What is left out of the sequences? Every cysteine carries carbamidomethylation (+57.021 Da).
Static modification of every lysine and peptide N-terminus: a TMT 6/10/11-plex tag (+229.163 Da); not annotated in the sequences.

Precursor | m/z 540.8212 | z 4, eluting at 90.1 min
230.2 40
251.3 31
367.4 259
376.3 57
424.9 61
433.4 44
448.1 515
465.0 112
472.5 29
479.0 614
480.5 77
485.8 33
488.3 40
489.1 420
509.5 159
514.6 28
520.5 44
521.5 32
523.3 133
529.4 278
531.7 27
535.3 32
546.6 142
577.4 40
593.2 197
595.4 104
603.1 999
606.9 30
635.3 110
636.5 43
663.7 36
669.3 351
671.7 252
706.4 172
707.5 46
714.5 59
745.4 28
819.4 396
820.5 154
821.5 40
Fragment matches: 367.4 = y_2++; 376.3 = y_1; 424.9 = y_3++; 448.1 = y_7+++; 479.0 = b_6++; 488.3 = b_2-H2O; 489.1 = y_4++; 509.5 = y_9+++; 535.3 = b_7++; 546.6 = y_5++ or y_10-H2O+++; 593.2 = b_8++; 603.1 = y_6++; 635.3 = b_3; 671.7 = y_7++; 706.4 = b_4; 707.5 = b_4 M+1; 714.5 = b_10++; 819.4 = b_5; 820.5 = b_5 M+1
Leading candidate: LYEALHIDQDKK
Match confidence: 99%
Mods: only the fixed ones; Precursor error: -0.1 ppm; Intensity explained: 75%; Protein match: Serine/arginine repetitive matrix protein 2 (PAPYR_6153, A0ABQ8UJS0); Species: Paratrimastix pyriformis; Observed mass: 2159.256 Da; Order not fixed by the main ion series: L1-E3

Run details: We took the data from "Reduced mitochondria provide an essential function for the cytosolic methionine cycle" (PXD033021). The biological source of the sample is Paratrimastix pyriformis. Conditions of this sample: material: cells; tmt channels: differential centrifugation subcellular fractions (LOPIT). The proteins were cleaved with trypsin. Data were collected with CID fragmentation on Orbitrap Fusion. Fragment tolerance: 0.5 m/z.